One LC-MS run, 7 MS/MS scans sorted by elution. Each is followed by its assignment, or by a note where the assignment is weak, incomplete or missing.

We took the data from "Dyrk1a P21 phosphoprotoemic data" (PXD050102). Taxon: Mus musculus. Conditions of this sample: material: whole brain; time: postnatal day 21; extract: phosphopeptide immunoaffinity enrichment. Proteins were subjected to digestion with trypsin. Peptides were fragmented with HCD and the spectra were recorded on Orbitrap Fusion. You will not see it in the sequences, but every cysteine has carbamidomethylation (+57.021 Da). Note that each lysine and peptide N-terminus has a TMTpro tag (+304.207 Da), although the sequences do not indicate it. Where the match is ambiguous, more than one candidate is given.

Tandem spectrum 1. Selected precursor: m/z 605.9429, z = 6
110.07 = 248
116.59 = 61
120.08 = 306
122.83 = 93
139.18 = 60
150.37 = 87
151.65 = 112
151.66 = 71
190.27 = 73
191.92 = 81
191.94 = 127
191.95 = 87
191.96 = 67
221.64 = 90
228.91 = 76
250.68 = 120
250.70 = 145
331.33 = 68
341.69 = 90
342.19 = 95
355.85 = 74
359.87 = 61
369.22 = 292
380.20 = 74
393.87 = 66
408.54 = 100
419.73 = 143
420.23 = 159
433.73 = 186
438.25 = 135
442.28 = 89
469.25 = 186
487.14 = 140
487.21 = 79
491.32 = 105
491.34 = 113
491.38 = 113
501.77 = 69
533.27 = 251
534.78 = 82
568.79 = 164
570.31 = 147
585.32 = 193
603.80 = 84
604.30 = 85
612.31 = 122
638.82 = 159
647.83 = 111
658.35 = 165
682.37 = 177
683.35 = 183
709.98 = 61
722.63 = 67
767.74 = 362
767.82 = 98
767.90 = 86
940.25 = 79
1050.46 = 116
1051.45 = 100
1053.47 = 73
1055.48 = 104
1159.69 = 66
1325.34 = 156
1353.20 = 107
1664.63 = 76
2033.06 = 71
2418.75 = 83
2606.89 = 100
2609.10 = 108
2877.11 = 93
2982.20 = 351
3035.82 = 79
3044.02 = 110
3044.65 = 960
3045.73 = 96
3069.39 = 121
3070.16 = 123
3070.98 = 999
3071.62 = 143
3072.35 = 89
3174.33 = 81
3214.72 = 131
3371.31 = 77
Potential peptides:
1) HTDAHAQASAALFDSM[+15.9949]HNHQASDSPFS[+79.9663]PPR	90%
Annotation: 120.08 immonium F, 369.22 y3, 533.27 b7^2+, 110.07 immonium H, 585.32 y5-H3PO4, 433.73 b5^2+, 469.25 b6^2+, 683.35 b11^2+, 682.37 y6-H3PO4, 658.35 b3, 568.79 b8^2+, 638.82 b10-H2O^2+, 438.25 y4-H3PO4, 612.31 b9^2+, 647.83 b10^2+, 408.54 b9^3+, 221.64 b1^2+, 341.69 y6-H3PO4^2+, 442.28 b1, 604.30 b9-NH3^2+ isotope, 603.80 b9-NH3^2+, 355.85 b7^3+

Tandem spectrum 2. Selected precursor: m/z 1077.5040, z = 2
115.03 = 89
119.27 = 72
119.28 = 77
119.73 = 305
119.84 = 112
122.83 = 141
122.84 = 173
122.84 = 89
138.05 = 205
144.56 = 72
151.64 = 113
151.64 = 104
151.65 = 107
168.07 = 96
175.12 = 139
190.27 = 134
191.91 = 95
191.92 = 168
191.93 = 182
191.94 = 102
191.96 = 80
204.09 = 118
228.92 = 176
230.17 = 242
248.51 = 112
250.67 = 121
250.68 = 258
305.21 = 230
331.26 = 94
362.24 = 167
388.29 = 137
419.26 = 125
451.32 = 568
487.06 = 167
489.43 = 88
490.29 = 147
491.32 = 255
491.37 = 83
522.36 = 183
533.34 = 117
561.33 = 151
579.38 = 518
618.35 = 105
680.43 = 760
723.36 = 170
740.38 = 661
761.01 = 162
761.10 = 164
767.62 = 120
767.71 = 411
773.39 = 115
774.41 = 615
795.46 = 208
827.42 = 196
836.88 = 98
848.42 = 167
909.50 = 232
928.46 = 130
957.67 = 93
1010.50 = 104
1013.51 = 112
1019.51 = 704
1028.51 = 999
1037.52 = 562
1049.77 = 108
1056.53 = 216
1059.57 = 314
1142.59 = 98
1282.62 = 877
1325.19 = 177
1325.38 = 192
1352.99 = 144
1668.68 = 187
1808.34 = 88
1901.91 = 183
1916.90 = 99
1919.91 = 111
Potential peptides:
1) GGAAGSS[+79.9663]PEQTSPPGGAWR	70%
2) GGAAGS[+79.9663]SPEQTSPPGGAWR	30%
The doubt is over which residue is modified.
Annotation for the leading candidate: 1028.51 p-H3PO4^2+, 1282.62 y12, 740.38 y7, 774.41 b7-H3PO4, 305.21 whole tag, 1056.53 y10, 827.42 y8, 723.36 y7-NH3, 362.24 b1, 561.33 b4, 490.29 b3, 175.12 y1, 928.46 y9, 419.26 b2, 533.34 a4, 618.35 b5

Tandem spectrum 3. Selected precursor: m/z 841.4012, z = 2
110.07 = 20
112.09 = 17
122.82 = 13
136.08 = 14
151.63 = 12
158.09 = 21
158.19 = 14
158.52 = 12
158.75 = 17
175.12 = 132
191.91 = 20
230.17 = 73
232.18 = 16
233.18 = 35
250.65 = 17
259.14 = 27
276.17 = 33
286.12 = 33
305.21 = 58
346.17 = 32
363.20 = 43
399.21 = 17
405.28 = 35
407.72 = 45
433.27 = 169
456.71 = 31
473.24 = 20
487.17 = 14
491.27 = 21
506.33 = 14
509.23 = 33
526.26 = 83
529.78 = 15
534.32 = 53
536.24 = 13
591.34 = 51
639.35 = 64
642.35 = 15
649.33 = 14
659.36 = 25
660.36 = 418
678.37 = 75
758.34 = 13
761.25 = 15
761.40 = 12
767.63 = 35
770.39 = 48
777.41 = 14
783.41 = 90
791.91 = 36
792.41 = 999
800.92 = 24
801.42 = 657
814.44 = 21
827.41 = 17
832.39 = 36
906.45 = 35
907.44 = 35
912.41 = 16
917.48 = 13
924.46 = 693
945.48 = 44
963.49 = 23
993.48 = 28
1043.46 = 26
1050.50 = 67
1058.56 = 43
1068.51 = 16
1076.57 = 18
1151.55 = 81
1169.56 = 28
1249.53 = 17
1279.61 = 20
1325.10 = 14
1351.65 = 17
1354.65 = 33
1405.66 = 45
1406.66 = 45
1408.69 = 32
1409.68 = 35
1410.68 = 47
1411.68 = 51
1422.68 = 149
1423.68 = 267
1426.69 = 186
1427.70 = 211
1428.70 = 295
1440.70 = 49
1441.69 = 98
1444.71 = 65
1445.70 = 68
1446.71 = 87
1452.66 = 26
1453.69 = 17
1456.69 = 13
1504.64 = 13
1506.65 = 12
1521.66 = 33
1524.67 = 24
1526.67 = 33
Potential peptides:
1) QTGS[+79.9663]PGMIYSTR	99%
Annotation: 792.41 p-H3PO4^2+, 924.46 y8, 660.36 b4-H3PO4, 433.27 b1, 175.12 y1, 526.26 y4, 1151.55 y11-H3PO4, 1050.50 y10-H3PO4, 639.35 y5, 305.21 whole tag, 534.32 b2, 591.34 b3, 770.39 y6, 945.48 b7-H3PO4, 1058.56 b8-H3PO4, 363.20 y3, 907.44 y8-NH3, 906.45 y8-H2O, 405.28 a1, 509.23 y4-NH3, 276.17 y2, 286.12 PGM internal, 346.17 y3-NH3, 993.48 y9-H3PO4, 259.14 y2-NH3, 1043.46 b7, 814.44 b6-H3PO4, 158.09 y1-NH3, 1249.53 y11, 112.09 immonium R-NH3, 827.41 y7, 399.21 PGMI internal, 912.41 b6, 136.08 immonium Y, 506.33 a2, 758.34 b4

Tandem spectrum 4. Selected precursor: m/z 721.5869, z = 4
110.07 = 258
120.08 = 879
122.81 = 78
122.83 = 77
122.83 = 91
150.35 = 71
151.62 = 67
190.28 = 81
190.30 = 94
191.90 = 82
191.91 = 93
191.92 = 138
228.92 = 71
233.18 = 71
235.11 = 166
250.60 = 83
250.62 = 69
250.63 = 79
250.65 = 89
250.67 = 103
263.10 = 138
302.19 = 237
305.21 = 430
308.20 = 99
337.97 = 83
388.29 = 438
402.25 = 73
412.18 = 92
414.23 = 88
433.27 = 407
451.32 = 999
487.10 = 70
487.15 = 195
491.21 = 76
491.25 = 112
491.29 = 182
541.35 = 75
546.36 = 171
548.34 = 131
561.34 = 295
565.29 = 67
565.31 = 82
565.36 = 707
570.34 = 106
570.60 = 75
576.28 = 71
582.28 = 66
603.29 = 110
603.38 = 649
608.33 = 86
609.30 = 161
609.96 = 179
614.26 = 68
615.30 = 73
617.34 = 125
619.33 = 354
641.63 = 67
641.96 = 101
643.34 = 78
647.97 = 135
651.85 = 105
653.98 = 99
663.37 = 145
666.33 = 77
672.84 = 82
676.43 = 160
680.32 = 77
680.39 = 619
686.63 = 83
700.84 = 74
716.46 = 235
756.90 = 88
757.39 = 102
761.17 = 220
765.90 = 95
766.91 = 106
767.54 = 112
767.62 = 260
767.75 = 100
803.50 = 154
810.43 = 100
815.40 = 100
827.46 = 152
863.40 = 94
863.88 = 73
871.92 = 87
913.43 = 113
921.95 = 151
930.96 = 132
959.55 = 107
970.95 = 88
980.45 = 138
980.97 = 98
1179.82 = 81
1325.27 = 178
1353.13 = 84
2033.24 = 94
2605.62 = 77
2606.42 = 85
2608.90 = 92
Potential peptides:
1) QLGLSS[+79.9663]SHHS[+79.9663]LDNTDFDNK	55%
2) QLGLSSS[+79.9663]HHS[+79.9663]LDNTDFDNK	45%
The doubt is over which residue is modified.
Annotation for the leading candidate: 451.32 y1, 120.08 immonium F, 565.36 y2, 603.38 b3, 680.39 y3, 305.21 whole tag, 433.27 b1, 110.07 immonium H, 716.46 b4, 546.36 b2, 235.11 DF-CO internal, 803.50 b5, 827.46 y4, 663.37 y3-NH3, 263.10 DF internal, 548.34 y2-NH3, 617.34 b9-H3PO4^2+, 959.55 b7-H3PO4, 810.43 y4-NH3, 414.23 y4^2+, 700.84 b10-H3PO4^2+, 863.88 b12^2+

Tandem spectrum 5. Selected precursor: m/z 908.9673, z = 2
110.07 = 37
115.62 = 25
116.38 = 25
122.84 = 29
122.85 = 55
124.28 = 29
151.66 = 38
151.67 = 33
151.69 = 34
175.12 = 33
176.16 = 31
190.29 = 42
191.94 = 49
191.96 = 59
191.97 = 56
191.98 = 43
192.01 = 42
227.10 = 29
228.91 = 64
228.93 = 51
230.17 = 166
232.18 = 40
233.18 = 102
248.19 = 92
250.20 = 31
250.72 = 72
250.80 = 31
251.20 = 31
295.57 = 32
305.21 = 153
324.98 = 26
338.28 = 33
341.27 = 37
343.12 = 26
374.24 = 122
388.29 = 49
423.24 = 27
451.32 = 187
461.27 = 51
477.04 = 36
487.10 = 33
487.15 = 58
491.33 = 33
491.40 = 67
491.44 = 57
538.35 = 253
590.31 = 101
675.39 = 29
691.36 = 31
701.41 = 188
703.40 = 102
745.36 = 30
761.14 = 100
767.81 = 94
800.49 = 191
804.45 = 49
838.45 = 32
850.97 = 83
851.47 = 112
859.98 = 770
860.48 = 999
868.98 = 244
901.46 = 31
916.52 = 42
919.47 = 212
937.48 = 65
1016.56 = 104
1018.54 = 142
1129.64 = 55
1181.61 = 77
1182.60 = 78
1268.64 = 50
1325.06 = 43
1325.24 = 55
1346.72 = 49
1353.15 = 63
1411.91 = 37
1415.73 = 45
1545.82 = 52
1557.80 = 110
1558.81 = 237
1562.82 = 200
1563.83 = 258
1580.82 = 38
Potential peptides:
1) S[+79.9663]SELTDVYSK	95%
2) SS[+79.9663]ELTDVYSK	5%
The doubt is over which residue is modified.
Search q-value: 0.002
Annotation for the leading candidate: 860.48 p-H3PO4^2+ isotope, 859.98 p-H3PO4^2+, 538.35 y2, 919.47 b6-H3PO4, 800.49 y4, 701.41 y3, 451.32 y1, 305.21 whole tag, 1018.54 b7-H3PO4, 1016.56 y6, 703.40 b4-H3PO4, 590.31 b3-H3PO4, 1182.60 b8-H3PO4 isotope, 1181.61 b8-H3PO4, 1129.64 y7, 461.27 b2-H3PO4, 1268.64 b9-H3PO4, 804.45 b5-H3PO4

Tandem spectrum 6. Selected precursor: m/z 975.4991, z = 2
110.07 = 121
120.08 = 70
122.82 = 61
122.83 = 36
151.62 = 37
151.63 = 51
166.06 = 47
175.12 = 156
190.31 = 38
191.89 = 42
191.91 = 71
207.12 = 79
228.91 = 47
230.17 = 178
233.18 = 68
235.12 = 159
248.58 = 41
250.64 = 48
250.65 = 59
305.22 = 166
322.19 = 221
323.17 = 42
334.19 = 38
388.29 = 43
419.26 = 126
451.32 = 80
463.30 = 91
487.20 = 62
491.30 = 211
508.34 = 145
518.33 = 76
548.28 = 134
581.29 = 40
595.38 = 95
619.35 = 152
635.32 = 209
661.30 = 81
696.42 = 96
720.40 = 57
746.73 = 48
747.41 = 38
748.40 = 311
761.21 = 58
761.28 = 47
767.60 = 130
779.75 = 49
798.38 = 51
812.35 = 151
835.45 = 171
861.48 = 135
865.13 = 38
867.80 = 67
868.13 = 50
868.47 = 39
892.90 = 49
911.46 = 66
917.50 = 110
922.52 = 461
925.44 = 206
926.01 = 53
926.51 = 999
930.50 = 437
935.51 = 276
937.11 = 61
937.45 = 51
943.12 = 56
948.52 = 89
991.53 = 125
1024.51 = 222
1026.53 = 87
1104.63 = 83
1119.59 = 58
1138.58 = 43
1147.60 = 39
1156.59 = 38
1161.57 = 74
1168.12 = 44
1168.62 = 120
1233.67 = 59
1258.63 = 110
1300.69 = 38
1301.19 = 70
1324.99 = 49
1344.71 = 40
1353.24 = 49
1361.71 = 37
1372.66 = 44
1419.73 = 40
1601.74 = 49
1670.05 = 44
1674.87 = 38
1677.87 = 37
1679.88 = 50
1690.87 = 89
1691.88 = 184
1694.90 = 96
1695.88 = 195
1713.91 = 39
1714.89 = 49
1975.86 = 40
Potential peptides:
1) WQELS[+79.9663]PETSGK	99%
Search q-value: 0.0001
Annotation: 926.51 p-H3PO4^2+, 922.52 y6, 930.50 b5-H3PO4, 748.40 b3, 491.30 b1, 305.22 whole tag, 619.35 b2, 508.34 y2, 861.48 b4, 991.53 y7-H3PO4, 696.42 y4, 595.38 y3, 463.30 a1, 1104.63 y8-H3PO4, 451.32 y1, 1233.67 y9-H3PO4, 720.40 a3, 1156.59 b7-H3PO4, 1361.71 y10-H3PO4

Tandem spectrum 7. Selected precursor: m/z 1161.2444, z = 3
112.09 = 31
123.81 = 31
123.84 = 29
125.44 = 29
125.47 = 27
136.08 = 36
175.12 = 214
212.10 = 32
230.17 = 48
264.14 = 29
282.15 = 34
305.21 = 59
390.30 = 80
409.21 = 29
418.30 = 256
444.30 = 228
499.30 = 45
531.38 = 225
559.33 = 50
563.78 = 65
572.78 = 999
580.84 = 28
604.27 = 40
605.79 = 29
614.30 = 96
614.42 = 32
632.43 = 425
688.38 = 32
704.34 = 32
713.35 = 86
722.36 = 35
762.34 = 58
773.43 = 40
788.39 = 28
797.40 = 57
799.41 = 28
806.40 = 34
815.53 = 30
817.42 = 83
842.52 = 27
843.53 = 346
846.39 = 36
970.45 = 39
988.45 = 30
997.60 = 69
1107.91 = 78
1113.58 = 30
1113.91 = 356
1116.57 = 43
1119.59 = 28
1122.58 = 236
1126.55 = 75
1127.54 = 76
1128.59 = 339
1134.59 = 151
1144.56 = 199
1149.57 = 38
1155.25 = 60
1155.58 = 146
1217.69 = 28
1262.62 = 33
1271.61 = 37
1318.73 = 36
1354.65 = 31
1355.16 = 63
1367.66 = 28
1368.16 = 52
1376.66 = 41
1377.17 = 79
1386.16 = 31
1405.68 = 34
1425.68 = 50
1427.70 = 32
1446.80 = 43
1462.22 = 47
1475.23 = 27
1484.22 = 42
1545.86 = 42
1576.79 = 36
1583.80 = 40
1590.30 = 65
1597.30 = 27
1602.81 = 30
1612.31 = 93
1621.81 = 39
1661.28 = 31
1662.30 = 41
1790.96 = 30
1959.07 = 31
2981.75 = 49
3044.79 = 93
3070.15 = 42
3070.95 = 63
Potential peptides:
1) LLTPNPGYGTQVGTSPAPTT[+79.9663]PTEEEDLRR	98%
Annotation: 572.78 y9^2+, 632.43 b3, 843.53 b5, 1128.59 p-H3PO4^3+, 418.30 b1, 444.30 y3, 531.38 b2, 175.12 y1, 1144.56 y9, 1155.58 p-NH3^3+, 614.30 y10-H3PO4^2+, 713.35 y12-H3PO4^2+, 817.42 y6, 390.30 a1, 1377.17 y26-H3PO4^2+ isotope, 1127.54 y9-NH3, 1126.55 y9-H2O, 997.60 b7, 563.78 y9-H2O^2+, 1155.25 p-H2O^3+, 305.21 whole tag, 762.34 y12^2+, 797.40 y14-H3PO4^2+, 559.33 y4, 1446.80 b11, 1545.86 b12, 1376.66 y26-H3PO4^2+, 604.27 PGYGTQ internal, 136.08 immonium Y, 846.39 y14^2+, 1318.73 b10, 614.42 b3-H2O, 212.10 PN internal, 688.38 y5, 1959.07 b17, 112.09 immonium R-NH3, 815.53 a5, 1790.96 b15, 409.21 y6^2+, 1217.69 b9, 799.41 y6-H2O